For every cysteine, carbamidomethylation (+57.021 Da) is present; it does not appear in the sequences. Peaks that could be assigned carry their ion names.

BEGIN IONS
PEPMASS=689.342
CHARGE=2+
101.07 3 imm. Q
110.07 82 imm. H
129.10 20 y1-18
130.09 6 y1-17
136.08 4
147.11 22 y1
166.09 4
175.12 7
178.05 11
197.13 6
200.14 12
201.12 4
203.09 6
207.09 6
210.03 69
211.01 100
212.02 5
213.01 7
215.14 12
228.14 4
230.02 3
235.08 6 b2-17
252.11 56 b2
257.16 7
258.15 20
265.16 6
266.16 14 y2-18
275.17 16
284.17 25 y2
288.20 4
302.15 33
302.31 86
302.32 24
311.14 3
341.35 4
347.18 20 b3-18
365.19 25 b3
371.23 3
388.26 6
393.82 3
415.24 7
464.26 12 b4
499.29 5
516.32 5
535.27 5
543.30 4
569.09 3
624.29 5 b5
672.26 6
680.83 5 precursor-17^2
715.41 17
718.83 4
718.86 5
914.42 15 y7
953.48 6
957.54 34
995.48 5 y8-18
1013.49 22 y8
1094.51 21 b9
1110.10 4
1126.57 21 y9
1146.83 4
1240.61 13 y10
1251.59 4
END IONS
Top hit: HNIVCLQNDHK
Est. probability: 0.99
Explained intensity: 40% | Taxon: Bos taurus | Neutral mass: 1376.669 Da

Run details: The sample was prepared from Bos taurus. Recorded for this sample: material: in vitro matured oocytes (pool of 200). The sample was digested using trypsin. Acquired on Q Exactive.